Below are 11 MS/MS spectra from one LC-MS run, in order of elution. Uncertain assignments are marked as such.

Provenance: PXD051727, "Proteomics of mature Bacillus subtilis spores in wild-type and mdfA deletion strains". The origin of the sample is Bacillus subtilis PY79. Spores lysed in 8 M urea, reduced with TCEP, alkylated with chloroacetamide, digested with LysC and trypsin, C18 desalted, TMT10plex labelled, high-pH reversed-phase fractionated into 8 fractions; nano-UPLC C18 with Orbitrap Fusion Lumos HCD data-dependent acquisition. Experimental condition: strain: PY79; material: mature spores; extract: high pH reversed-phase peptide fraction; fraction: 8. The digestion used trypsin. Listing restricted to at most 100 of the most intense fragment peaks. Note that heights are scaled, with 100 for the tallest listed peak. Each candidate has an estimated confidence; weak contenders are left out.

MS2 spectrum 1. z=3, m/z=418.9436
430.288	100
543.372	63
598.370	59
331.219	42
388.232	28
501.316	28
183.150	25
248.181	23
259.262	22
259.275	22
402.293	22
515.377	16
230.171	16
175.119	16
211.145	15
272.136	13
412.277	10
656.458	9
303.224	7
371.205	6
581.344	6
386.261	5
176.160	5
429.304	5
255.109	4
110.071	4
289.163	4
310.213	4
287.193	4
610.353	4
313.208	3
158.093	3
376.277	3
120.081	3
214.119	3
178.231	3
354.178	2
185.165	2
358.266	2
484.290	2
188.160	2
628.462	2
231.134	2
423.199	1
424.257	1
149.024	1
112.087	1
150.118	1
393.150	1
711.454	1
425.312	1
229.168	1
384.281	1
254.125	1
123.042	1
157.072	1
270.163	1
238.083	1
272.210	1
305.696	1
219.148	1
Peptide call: [TMT6plex]-TVILPIVNR as its M+1 isotope
How sure: 99%
Chemical formula: C55[13C]4H105N14[15N]O14; Cleavages seen: 8 of 8; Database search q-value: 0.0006
Ions assigned: imm R-NH3 = 112.09 | y1-NH3 = 158.09 | y1 = 175.12 | internal LP-CO = 183.15 | internal LP = 211.15 | internal VN = 214.12 | intact tag = 230.17 | y2-NH3 = 272.14 | y2 = 289.16 | a1 = 303.22 | internal PIV = 310.21 | b1 = 331.22 | y3-NH3 = 371.21 | y3 = 388.23 | a2 = 402.29 | b2-H2O = 412.28 | internal PIVN = 424.26 | b2 = 430.29 | y4-NH3 = 484.29 | y4 = 501.32 | a3 = 515.38 | b3 = 543.37 | y5-NH3 = 581.34 | y5 = 598.37 | a4 = 628.46 | b4 = 656.46 | y6 = 711.45

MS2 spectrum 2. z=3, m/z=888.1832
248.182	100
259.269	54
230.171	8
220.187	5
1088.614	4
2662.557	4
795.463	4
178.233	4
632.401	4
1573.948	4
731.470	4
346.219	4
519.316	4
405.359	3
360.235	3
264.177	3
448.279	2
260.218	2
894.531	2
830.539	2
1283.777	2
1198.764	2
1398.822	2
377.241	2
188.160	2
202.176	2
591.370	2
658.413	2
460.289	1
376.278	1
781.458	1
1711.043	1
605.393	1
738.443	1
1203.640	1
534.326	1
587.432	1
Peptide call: [TMT6plex]-FAALVVVGDK[TMT6plex]N[Deamidated]GHVGFGTGK[TMT6plex] as its M+1 isotope
How sure: 90%
Chemical formula: C114[13C]12H200N27[15N]3O32; Cleavages seen: 13 of 19
Ions assigned: intact tag = 230.17 | y1 = 376.28 | b1 = 377.24 | b2 = 448.28 | b3 = 519.32 | y4 = 591.37 | b4 = 632.40 | b5 = 731.47 | y5 = 738.44 | y6 = 795.46 | b6 = 830.54 | y7 = 894.53 | y9 = 1088.61 | y10 = 1203.64 | b11 = 1573.95

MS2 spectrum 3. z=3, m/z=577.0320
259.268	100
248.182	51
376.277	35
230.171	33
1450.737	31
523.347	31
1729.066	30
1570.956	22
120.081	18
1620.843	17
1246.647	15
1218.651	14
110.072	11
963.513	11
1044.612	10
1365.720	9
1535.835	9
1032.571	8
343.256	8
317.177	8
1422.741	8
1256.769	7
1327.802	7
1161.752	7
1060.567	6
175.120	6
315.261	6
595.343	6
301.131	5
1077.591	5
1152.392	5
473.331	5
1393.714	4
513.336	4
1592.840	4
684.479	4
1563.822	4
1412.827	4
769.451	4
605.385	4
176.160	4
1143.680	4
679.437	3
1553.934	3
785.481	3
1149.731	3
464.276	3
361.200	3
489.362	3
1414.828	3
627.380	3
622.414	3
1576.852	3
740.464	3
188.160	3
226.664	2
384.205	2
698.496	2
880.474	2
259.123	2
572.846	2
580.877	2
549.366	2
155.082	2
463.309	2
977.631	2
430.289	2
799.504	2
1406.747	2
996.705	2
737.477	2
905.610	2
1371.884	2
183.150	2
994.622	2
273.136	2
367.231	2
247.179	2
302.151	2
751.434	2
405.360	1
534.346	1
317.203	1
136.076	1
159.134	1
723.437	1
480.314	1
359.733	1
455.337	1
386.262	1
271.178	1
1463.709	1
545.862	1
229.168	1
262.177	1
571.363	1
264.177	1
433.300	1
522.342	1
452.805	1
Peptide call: [TMT6plex]-LNK[TMT6plex]DDVLAILR as its M+1 isotope
How sure: 85%
Other contenders: another sequence or form, probability 15%
Chemical formula: C72[13C]8H140N18[15N]2O21; Cleavages seen: 7 of 10; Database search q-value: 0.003
Ions assigned: y1 = 175.12 | intact tag = 230.17 | y2-NH3 = 271.18 | a1 = 315.26 | b1 = 343.26 | y6 = 684.48 | y7 = 799.50 | b5 = 1044.61 | b6 = 1143.68 | b7 = 1256.77 | b8 = 1327.80

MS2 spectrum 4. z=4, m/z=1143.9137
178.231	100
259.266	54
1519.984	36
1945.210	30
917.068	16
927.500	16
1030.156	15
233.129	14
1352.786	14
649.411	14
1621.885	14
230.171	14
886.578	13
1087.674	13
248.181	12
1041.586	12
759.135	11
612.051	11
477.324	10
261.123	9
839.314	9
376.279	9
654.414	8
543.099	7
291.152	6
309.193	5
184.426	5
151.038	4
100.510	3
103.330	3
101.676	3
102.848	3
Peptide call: [TMT6plex]-K[TMT6plex]AIDYLK[TMT6plex]PGSAIINTTSINPYVGNPTLIDYTATK[TMT6plex] as its M+3 isotope
How sure: 50%
Other contenders: another sequence or form, probability 50%
Ions assigned: intact tag = 230.17 | y1 = 376.28 | y2 = 477.32 | y4 = 649.41 | b4 = 886.58 | y6 = 927.50 | b7 = 1519.98 | b12 = 1945.21

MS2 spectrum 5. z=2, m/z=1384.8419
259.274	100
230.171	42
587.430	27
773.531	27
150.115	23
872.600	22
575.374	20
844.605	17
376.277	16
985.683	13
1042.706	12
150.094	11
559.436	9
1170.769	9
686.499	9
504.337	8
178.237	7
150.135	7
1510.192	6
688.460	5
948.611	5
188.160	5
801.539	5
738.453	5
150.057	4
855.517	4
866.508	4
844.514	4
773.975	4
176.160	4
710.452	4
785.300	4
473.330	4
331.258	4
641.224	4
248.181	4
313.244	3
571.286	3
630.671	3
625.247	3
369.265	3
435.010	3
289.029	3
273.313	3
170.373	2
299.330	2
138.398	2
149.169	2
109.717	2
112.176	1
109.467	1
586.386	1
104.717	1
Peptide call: [TMT6plex]-K[TMT6plex]VSVIGAGFTGATTAFLIAQK[TMT6plex] as its M+1 isotope
How sure: 99%
Chemical formula: C120[13C]12H218N27[15N]3O33; Cleavages seen: 15 of 20; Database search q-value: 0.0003
Ions assigned: intact tag = 230.17 | y1 = 376.28 | y2 = 504.34 | a1 = 559.44 | y3 = 575.37 | b1 = 587.43 | b2 = 686.50 | y4 = 688.46 | b11++ = 738.45 | b3 = 773.53 | b12++ = 773.98 | y5 = 801.54 | a4 = 844.61 | b14-NH3++ = 866.51 | b4 = 872.60 | y6 = 948.61 | b5 = 985.68 | b6 = 1042.71 | b8 = 1170.77

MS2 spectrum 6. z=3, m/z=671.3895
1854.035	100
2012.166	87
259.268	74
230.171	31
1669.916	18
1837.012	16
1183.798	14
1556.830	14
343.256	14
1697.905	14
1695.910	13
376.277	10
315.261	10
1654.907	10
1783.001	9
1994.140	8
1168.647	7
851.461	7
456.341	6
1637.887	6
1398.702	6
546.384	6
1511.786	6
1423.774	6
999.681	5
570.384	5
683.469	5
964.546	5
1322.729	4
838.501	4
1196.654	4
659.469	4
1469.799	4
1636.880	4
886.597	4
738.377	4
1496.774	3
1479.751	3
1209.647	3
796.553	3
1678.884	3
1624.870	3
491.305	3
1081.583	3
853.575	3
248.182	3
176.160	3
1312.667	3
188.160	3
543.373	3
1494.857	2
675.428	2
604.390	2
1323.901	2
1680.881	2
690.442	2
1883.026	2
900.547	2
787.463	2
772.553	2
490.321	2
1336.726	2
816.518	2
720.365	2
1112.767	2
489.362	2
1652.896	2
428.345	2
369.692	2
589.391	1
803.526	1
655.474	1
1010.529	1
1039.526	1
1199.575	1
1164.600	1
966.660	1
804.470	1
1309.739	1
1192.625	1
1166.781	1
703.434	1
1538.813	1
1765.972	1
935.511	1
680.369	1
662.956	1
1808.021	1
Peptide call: [TMT6plex]-LISFLQNELNVNK[TMT6plex] plus a sodium ion in place of a proton (+21.982 Da), site not determined
How sure: 90%
Ions assigned: intact tag = 230.17 | a1 = 315.26 | b1 = 343.26 | y1 = 376.28 | a2 = 428.35 | b2 = 456.34 | y2 = 490.32 | b3 = 543.37 | y3 = 589.39 | b4 = 690.44 | y4 = 703.43 | b5 = 803.53 | y5 = 816.52 | y7 = 1081.58 | y8-NH3 = 1192.63 | b8 = 1196.65 | y8 = 1209.65 | b9 = 1309.74 | y9 = 1322.73 | b10 = 1423.77 | y10 = 1469.80 | y11-H2O = 1538.81 | y11 = 1556.83 | b12 = 1636.88 | b12 isotope = 1637.89 | y12-NH3 = 1652.90 | y12 = 1669.92 | parent = 2012.17

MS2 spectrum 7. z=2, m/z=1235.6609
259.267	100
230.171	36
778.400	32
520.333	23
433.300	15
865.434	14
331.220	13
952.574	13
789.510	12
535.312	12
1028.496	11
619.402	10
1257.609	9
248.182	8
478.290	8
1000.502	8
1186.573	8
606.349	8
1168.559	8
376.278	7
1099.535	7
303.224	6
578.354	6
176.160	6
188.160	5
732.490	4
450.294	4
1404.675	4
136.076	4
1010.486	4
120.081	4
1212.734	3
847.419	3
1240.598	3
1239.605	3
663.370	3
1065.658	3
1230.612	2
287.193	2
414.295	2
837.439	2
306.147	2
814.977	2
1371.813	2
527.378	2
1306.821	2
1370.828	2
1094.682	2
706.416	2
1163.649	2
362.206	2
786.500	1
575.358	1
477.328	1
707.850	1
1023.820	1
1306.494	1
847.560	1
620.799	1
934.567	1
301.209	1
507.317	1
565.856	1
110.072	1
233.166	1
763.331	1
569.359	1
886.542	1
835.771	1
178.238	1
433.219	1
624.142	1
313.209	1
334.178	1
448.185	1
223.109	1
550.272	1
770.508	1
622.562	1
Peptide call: [TMT6plex]-TFGAGDSYASAFIYGLVSGK[TMT6plex] as its M+1 isotope
How sure: 99%
Chemical formula: C109[13C]8H175N23[15N]2O33; Cleavages seen: 19 of 19; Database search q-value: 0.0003
Ions assigned: imm F = 120.08 | imm Y = 136.08 | intact tag = 230.17 | a1 = 303.22 | internal SAF = 306.15 | b1 = 331.22 | internal IYG = 334.18 | y1 = 376.28 | y2 = 433.30 | a2 = 450.29 | b2 = 478.29 | a3 = 507.32 | y3 = 520.33 | b3 = 535.31 | a4 = 578.35 | b4 = 606.35 | y4 = 619.40 | b5 = 663.37 | y5 = 732.49 | b6 = 778.40 | y6 = 789.51 | a7 = 837.44 | b7-H2O = 847.42 | b7 = 865.43 | y7-H2O = 934.57 | y7 = 952.57 | a8 = 1000.50 | b8-H2O = 1010.49 | b8 = 1028.50 | y8 = 1065.66 | b9 = 1099.54 | b10-H2O = 1168.56 | b10 = 1186.57 | y9 = 1212.73 | b11-H2O = 1239.61 | b11-H2O isotope = 1240.60 | b11 = 1257.61 | b12 = 1404.68

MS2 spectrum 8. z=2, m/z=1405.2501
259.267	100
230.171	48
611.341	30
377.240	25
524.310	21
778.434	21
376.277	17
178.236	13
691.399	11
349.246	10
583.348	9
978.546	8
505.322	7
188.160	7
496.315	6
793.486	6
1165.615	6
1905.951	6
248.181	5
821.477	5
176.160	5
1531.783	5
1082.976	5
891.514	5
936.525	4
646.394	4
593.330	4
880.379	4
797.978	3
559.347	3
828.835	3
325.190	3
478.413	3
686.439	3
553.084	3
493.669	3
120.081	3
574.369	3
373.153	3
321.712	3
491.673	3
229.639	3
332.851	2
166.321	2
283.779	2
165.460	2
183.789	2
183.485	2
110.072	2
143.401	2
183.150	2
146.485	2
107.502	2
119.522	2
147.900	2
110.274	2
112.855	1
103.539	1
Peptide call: [TMT6plex]-FFSPINTEIFNQYSISWEK[TMT6plex] as its M+1 isotope
How sure: 50%
Other contenders: [TMT6plex]-FFSPINTEIFN[Deamidated]QYSISWEK[TMT6plex], probability 25%; [TMT6plex]-FFSPINTEIFNQ[Deamidated]YSISWEK[TMT6plex], probability 10%
The extra dalton could be deamidation or an isotope peak.
Ions assigned for the first candidate: imm F = 120.08 | intact tag = 230.17 | internal PIN = 325.19 | a1 = 349.25 | y1 = 376.28 | b1 = 377.24 | a2 = 496.32 | y2 = 505.32 | b2 = 524.31 | a3 = 583.35 | b3-H2O = 593.33 | b3 = 611.34 | y3 = 691.40 | y4 = 778.43 | a5 = 793.49 | b5 = 821.48 | y5 = 891.51 | y6 = 978.55 | b8 = 1165.62

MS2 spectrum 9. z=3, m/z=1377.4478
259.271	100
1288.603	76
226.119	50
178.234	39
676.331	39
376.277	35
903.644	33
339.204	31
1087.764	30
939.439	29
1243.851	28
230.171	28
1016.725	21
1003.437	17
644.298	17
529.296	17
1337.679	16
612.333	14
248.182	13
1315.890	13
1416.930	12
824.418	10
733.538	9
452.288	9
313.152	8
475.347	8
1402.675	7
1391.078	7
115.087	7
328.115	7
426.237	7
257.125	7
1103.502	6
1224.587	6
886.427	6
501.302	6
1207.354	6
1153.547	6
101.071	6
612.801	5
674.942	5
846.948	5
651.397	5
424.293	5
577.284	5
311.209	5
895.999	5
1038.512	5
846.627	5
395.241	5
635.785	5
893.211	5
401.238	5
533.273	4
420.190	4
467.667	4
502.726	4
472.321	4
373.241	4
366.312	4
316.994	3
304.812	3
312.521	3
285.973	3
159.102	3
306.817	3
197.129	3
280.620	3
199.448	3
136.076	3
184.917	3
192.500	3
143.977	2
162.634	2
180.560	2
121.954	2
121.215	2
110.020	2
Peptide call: [TMT6plex]-GNQM[Oxidation]PDDVNALSPQIIIGAQYIQTAGVALGLK[TMT6plex]K[TMT6plex] as its M+3 isotope
How sure: 45%
Other contenders: [TMT6plex]-GNQM[Oxidation]PDDVNALSPQIIIGAQYIQTAGVALGIK[TMT6plex]K[TMT6plex] as its M+3 isotope, probability 45%
I/L variants: identical fragment masses.
Ions assigned for the first candidate: imm Q = 101.07 | imm Y = 136.08 | intact tag = 230.17 | internal GAQ = 257.13 | internal SPQ = 313.15 | internal PDD = 328.12 | internal PQI = 339.20 | a2 = 373.24 | y1 = 376.28 | b2 = 401.24 | internal GAQY = 420.19 | internal LSPQ = 426.24 | internal PQII = 452.29 | a3 = 501.30 | b3 = 529.30 | internal QYIQ = 533.27 | b4-CH4SO = 612.33 | b4 = 676.33 | y2 = 733.54 | b6-CH4SO = 824.42 | y3 = 846.63 | y4 = 903.64 | b7-CH4SO = 939.44 | b7 = 1003.44 | y5 = 1016.73 | b8-CH4SO = 1038.51 | y6 = 1087.76 | y8 = 1243.85

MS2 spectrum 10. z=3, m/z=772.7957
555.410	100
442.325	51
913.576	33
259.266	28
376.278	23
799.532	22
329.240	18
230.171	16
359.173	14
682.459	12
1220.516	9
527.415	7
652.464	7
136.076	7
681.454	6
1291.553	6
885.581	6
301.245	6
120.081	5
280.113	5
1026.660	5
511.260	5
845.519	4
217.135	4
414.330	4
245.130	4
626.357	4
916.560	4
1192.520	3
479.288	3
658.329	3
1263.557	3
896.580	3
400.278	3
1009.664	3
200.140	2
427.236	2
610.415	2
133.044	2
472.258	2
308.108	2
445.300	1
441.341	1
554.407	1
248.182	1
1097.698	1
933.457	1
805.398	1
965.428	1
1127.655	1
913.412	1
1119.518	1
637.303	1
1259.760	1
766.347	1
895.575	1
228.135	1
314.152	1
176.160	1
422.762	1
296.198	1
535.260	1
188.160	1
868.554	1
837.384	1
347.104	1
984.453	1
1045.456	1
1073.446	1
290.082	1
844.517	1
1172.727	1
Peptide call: [TMT6plex]-GIPLAYAAASYLNVPVVIVR as its M+1 isotope
How sure: 70%
Other contenders: another sequence or form, probability 30%
Ions assigned: imm Y = 136.08 | intact tag = 230.17 | b2 = 400.28 | b4 = 610.42 | b5 = 681.45 | y6 = 682.46 | b6 = 844.52 | b6 isotope = 845.52 | y8 = 895.58 | y8 isotope = 896.58

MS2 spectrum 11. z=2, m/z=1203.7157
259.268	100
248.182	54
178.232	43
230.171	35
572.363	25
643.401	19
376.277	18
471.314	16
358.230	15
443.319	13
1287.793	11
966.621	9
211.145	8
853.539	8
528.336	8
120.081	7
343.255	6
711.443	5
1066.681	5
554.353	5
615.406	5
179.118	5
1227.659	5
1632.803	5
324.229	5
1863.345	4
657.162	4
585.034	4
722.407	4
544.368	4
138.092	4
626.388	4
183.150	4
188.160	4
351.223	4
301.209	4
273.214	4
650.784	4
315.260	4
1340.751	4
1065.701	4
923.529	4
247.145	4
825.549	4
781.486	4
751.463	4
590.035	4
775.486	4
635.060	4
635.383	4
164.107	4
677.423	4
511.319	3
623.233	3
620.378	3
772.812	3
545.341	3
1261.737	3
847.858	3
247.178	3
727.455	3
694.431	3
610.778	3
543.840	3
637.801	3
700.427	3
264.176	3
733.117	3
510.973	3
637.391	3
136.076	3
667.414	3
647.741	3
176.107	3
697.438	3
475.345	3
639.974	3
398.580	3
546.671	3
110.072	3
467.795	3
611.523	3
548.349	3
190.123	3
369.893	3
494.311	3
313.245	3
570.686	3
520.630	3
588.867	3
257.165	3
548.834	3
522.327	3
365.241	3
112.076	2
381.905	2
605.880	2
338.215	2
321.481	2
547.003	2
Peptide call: [TMT6plex]-AGITAPILVLGFTSLSC[Carbamidomethyl]VK[TMT6plex] as its M+1 isotope
How sure: 99%
Chemical formula: C105[13C]8H191N23[15N]2O29S; Cleavages seen: 13 of 18; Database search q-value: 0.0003
Ions assigned: imm F = 120.08 | intact tag = 230.17 | a1 = 273.21 | b1 = 301.21 | internal PIL = 324.23 | b2 = 358.23 | y1 = 376.28 | a3 = 443.32 | b3 = 471.31 | y2 = 475.35 | a4 = 544.37 | b4-H2O = 554.35 | b4 = 572.36 | a5 = 615.41 | y3 = 635.38 | b5 = 643.40 | y4 = 722.41 | b7 = 853.54 | b8 = 966.62 | y9 = 1227.66 | y10 = 1340.75